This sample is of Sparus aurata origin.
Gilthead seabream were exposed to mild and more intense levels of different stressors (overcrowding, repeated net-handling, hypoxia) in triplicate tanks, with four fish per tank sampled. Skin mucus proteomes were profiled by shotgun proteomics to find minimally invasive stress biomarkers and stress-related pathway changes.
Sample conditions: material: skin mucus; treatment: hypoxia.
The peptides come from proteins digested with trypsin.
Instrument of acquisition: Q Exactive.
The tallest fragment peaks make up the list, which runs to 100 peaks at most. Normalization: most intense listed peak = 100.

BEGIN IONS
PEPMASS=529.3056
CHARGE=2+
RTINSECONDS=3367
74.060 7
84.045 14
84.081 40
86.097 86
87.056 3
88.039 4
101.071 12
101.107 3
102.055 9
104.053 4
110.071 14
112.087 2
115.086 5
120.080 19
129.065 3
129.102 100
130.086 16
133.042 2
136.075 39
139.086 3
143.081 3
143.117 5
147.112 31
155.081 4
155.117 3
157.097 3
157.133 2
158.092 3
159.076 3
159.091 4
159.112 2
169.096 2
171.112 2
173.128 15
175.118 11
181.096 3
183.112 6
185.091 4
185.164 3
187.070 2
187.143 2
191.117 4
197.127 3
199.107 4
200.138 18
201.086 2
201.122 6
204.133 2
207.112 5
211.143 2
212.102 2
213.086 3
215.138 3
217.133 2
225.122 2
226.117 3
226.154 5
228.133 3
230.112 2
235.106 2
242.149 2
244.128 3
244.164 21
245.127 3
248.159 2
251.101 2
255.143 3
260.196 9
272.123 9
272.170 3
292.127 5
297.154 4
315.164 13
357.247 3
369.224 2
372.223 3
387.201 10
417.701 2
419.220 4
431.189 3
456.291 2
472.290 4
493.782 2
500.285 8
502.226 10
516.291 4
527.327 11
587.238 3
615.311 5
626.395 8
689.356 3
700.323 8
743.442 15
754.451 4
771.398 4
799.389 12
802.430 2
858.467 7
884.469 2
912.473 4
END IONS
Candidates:
1) AKDPFAALPK (confidence 99%)
Modified residues: none
Molecular formula: C50H80N12O13
Error: -0.1 ppm
Bond coverage: 6 of 9
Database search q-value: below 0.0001
Protein: Eukaryotic translation elongation factor 1 gamma (EEF1G, A0A671VRW6)
Identified fragments:
y1-H2O: 129.10
imm(L/I): 86.10
imm(K-NH3): 84.08
y1: 147.11
y2: 244.16
imm(F): 120.08
b2: 200.14
y1-NH3: 130.09
y7: 743.44
b3: 315.16
int. PFAA: 387.20
int. PFAAL: 500.29
y8: 858.47
b2-NH3: 183.11
y2-H2O: 226.15
imm(D): 88.04
b3-H2O: 297.15
y7++: 372.22
imm(K): 101.11
int. DPFA: 431.19
y3: 357.25
y9++: 493.78